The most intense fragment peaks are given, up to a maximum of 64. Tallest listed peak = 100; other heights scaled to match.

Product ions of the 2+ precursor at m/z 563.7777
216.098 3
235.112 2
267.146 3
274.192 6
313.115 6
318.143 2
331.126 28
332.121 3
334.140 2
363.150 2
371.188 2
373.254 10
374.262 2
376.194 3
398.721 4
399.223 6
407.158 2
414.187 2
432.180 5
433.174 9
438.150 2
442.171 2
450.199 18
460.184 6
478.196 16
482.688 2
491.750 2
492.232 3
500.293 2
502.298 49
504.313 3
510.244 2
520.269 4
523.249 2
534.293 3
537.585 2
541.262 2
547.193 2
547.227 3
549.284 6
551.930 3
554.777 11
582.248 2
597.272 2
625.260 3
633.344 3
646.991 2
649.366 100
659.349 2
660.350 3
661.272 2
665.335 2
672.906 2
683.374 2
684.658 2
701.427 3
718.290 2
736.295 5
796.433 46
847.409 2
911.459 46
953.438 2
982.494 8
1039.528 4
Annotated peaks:
* 216.098 = b(3)
* 274.192 = y(2)
* 313.115 = b(4)-H2O
* 331.126 = b(4)
* 334.140 = int(ADF)
* 373.254 = y(3)
* 398.721 = y(6)++
* 450.199 = a(5)
* 460.184 = b(5)-H2O
* 478.196 = b(5)
* 491.750 = y(8)++
* 502.298 = y(4)
* 520.269 = y(9)++
* 554.777 = parent-H2O++
* 625.260 = b(6)
* 649.366 = y(5)
* 736.295 = b(7)-H2O
* 796.433 = y(6)
* 911.459 = y(7)
* 982.494 = y(8)
* 1039.528 = y(9)
Top candidate: SGADFFEVVR
Estimated probability: 99%
Mods: none
Monoisotopic mass: 1125.5455 Da
Intensity explained: 77%
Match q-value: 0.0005
From protein: Elongation factor G (fusA, A0A5C6KWV3)
Location: 143-152
Organism: Phocaeicola dorei
Observed mass: 1125.541 Da

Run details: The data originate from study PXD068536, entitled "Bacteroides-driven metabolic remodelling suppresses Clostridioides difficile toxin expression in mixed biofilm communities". The sample was obtained from Phocaeicola dorei CL02T00C15. Peptides were produced with trypsin as the protease. MS/MS acquired on timsTOF Pro.